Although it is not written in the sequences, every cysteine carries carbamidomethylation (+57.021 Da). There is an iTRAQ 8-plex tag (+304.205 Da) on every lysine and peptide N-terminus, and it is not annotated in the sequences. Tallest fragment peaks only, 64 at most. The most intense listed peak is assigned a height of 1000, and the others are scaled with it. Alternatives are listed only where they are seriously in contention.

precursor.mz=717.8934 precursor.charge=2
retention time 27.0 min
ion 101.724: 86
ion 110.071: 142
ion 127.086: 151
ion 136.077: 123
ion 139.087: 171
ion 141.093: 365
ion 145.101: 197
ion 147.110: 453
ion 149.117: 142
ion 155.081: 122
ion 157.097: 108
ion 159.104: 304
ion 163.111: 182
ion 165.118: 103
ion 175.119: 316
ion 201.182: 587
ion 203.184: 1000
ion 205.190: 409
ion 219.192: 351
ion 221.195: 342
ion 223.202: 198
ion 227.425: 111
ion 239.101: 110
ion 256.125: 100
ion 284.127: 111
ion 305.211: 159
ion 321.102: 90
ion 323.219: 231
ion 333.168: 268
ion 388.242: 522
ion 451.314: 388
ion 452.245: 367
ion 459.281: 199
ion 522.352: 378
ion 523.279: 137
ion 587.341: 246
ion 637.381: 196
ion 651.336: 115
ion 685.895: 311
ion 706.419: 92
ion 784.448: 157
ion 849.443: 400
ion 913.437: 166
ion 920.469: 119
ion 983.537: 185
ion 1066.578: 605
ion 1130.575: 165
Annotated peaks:
y(1) +K: 451.314
y(2) +A: 522.352
y(3) +D: 637.381
y(4) +F: 784.448
y(6) +AQ: 983.537
b(1) +M(ox): 452.245
b(2) +A: 523.279
b(3) +Q: 651.336
b(5) +FD: 913.437
b(2)-64: 459.281
b(3)-64: 587.341
b(6)-64: 920.469
parent-64^2: 685.895
tag ion: 305.211
Likeliest peptide: M(ox)AQFDAK [high]
Modified residues: oxidation on M1; Elemental formula: C49[13C]14H103N15[15N]2O18S; Matched intensity: 27%; Backbone bonds with an ion: 6 of 6; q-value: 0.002; Order not fixed by the main ion series: none

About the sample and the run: The sample material stems from Capra hircus. Conditions of this sample: strain: Anhui white goat; material: ovary; itraq mix: prepubertal and pubertal ovaries. The proteins were cleaved with trypsin. Spectra from Q Exactive HF.